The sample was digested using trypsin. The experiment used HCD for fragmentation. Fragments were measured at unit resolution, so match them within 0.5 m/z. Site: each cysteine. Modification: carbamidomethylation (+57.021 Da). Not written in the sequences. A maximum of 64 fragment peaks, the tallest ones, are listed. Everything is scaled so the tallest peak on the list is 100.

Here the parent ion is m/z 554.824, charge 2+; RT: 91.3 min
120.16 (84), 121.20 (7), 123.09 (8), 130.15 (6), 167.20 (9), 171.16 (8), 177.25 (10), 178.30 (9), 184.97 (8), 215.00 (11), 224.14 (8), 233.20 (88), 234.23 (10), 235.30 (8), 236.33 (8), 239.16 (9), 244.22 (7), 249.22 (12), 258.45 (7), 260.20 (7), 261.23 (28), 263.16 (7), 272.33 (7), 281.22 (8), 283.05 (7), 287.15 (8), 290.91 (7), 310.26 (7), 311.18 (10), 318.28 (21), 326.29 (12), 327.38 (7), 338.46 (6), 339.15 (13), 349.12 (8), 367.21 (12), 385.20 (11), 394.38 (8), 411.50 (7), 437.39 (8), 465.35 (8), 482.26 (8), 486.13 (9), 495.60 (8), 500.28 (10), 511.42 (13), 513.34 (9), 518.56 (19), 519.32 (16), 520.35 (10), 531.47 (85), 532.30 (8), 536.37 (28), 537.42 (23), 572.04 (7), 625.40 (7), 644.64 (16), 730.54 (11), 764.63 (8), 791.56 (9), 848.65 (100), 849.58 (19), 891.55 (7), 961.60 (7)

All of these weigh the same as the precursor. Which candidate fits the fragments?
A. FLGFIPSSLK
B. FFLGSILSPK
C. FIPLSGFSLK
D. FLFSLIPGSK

Answer: A (FLGFIPSSLK). The counts of b and y ions that match are 9 for A, 4 for B, 5 for C and 6 for D.

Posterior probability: 99%
Fragment ions:
- 130.15: y1-NH3
- 233.20: a2
- 244.22: b2-NH3
- 260.20: y2
- 261.23: b2
- 318.28: b3
- 437.39: a4
- 465.35: b4
- 531.47: y5
- 532.30: y5 isotope
- 644.64: y6
- 791.56: y7
- 848.65: y8
- 961.60: y9